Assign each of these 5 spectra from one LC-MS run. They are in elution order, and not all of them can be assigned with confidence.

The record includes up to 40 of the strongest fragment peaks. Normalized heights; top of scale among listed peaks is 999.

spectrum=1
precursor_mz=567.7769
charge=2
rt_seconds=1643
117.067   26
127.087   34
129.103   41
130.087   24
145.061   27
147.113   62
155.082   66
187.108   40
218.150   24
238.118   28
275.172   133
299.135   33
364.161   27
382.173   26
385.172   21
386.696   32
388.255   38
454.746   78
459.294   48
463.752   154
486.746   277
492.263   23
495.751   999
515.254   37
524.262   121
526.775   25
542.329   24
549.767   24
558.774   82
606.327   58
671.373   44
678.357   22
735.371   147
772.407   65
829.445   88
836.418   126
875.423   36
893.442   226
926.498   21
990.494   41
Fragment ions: 117.067 (a2), 127.087 (int(GP-CO)), 129.103 (y1-H2O), 130.087 (y1-NH3), 145.061 (b2), 147.113 (y1), 155.082 (int(GP)), 218.150 (y2), 275.172 (y3), 299.135 (b4), 382.173 (b5-H2O), 385.172 (int(PGTE)), 388.255 (y4), 459.294 (y5), 463.752 (y10-CH4SO^2), 486.746 (y10-H2O^2), 492.263 (y11-CH4SO^2), 495.751 (y10^2), 515.254 (y11-H2O^2), 524.262 (y11^2), 542.329 (y6-CH4SO), 558.774 (prec-H2O^2), 606.327 (y6), 671.373 (y7-CH4SO), 735.371 (y7), 829.445 (y9-CH4SO), 836.418 (y8), 875.423 (y9-H2O), 893.442 (y9), 926.498 (y10-CH4SO), 990.494 (y10)
Peptide call: SGPGTEM(ox)ALGAK - 0.99
Molecular formula: C46H79N13O18S
Monoisotopic mass: 1133.5387 Da
Intensity explained: 90%
Species: Homo sapiens

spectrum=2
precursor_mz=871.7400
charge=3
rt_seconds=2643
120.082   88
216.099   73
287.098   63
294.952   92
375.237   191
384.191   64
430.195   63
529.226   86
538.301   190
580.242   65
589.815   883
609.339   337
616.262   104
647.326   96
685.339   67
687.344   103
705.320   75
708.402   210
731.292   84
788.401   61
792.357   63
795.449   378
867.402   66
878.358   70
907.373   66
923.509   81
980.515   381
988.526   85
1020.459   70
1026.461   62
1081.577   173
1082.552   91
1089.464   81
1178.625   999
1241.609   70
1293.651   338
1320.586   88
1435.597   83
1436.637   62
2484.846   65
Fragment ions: 120.082 (imm F), 216.099 (int(TN)), 287.098 (b3), 375.237 (y3), 384.191 (int(PTGQ)), 430.195 (int(TNVD)), 529.226 (b5), 538.301 (y4), 589.815 (y11^2), 609.339 (y5), 616.262 (b6), 647.326 (y12^2), 708.402 (y6), 731.292 (b7), 795.449 (y7), 878.358 (b8), 923.509 (y8), 980.515 (y9), 1081.577 (y10), 1089.464 (b10-H2O), 1178.625 (y11), 1293.651 (y12), 1320.586 (b12), 1435.597 (b13)
Peptide call: N(deam)GNELSDFQTNVDPTGQSVAYSIR - 0.90; alternatively NGN(deam)ELSDFQTNVDPTGQSVAYSIR - 0.05
Same sequence; the site is what is uncertain.
Molecular formula: C110H169N31O43
Monoisotopic mass: 2612.1991 Da
Intensity explained: 82%
Species: Homo sapiens

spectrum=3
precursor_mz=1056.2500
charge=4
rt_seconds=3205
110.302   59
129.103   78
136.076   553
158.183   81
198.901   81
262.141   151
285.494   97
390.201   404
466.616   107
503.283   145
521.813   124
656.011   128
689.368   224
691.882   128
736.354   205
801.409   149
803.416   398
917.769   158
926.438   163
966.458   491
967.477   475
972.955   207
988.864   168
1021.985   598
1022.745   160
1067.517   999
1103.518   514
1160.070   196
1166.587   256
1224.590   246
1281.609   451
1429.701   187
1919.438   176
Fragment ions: 129.103 (y1-H2O), 136.076 (imm Y), 262.141 (y2), 390.201 (y3), 503.283 (y4), 689.368 (y5), 803.416 (y6), 926.438 (b8), 966.458 (y7), 1021.985 (b19^2), 1067.517 (y8), 1103.518 (b20^2), 1160.070 (b21^2), 1166.587 (y9), 1281.609 (y10)
Peptide call: YSGDNIIYKPPGHSAPDMVYLGAMTNFDVTYNWIQDK selected as M+1 - 0.75; alternatively YSGDNIIYKPPGHSAPDMVYLGAMTN(deam)FDVTYNWIQDK - 0.10
Species: Homo sapiens

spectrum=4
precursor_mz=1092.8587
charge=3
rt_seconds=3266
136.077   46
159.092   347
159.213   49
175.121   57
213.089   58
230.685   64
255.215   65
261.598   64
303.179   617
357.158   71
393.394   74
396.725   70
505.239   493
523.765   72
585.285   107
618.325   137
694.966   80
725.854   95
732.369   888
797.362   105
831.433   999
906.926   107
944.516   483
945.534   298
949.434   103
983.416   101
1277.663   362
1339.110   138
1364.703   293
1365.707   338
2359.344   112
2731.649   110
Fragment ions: 136.077 (imm Y), 159.092 (imm W), 175.121 (y1), 213.089 (b2-H2O), 303.179 (y2), 505.239 (y4), 585.285 (b6-H2O), 618.325 (y5), 732.369 (y6), 831.433 (y7), 944.516 (y8), 1277.663 (y10), 1364.703 (y11), 1365.707 (y11 13C)
Peptide call: ETASTLTENKDGTYNWTSWFLVNISDQR - 0.90
Molecular formula: C144H214N38O50
Monoisotopic mass: 3275.5371 Da
Intensity explained: 75%
Species: Homo sapiens

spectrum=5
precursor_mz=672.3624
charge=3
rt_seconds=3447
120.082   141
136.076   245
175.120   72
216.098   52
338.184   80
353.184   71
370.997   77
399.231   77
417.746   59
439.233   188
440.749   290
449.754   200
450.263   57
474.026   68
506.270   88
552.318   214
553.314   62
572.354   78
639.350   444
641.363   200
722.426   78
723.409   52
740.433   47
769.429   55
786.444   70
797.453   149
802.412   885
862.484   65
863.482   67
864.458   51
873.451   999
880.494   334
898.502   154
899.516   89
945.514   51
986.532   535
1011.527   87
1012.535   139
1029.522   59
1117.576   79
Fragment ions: 136.076 (imm Y), 175.120 (y1), 338.184 (y2), 353.184 (b3-NH3), 439.233 (y3), 552.318 (y4), 639.350 (y5), 641.363 (b6), 722.426 (b7-H2O), 723.409 (b7-NH3), 740.433 (b7), 797.453 (b8), 802.412 (y6), 873.451 (y7), 880.494 (b9-H2O), 898.502 (b9), 986.532 (y8), 1011.527 (b10-H2O), 1117.576 (y9)
Peptide call: QQLASLVGTMLAYSLTYR - 0.99
Molecular formula: C90H147N23O27S
Monoisotopic mass: 2014.0557 Da
Intensity explained: 72%
Species: Homo sapiens

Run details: Species: Homo sapiens. Proteins were subjected to digestion with trypsin. The data were collected using HCD fragmentation.